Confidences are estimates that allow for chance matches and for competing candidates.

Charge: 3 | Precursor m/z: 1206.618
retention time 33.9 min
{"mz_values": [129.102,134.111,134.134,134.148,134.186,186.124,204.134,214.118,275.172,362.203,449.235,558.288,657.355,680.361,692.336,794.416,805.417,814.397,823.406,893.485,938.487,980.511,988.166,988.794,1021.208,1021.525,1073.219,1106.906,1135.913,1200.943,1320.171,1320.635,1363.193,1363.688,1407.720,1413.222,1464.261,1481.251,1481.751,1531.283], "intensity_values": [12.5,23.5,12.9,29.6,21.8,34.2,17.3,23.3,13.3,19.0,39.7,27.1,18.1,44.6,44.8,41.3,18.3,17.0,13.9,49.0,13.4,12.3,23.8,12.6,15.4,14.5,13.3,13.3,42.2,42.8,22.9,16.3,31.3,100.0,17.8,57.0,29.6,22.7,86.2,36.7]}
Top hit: NVSTGVVHVSSTFNNTVVTVTDQRGNVIGWSSAGK
Match probability: 0.90
Theoretical neutral mass: 3616.8234 Da; Bond coverage: 13 of 34; Protein: Small ribosomal subunit protein uS11 (rpsK, B2UNG4); Position in protein: 69-103; Species: Akkermansia muciniphila; Residues whose order the peaks leave open: N1-V2, S3-V6, S11-D22, Q23-V27, G29-W30, G34-K35
Interpreted peaks:
mz,ion
129.102,y1-H2O
186.124,a2
204.134,y2
214.118,b2
275.172,y3
362.203,y4
449.235,y5
558.288,b6
657.355,b7
680.361,y13(2+)
692.336,y7
794.416,b8
805.417,y8
814.397,b16-NH3(2+)
893.485,b9
980.511,b10
1200.943,precursor-NH3(3+)
1363.193,y26(2+)
1481.251,y28(2+)

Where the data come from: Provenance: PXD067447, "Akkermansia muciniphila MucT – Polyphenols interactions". The origin of the sample is Akkermansia muciniphila ATCC BAA-835. Experimental condition: strain: MucT (ATCC BAA-835); material: cells; medium: basal medium; treatment: vehicle control; time: 21 h. The digestion used trypsin. Acquisition details: instrument Orbitrap Exploris 480, fragmentation HCD.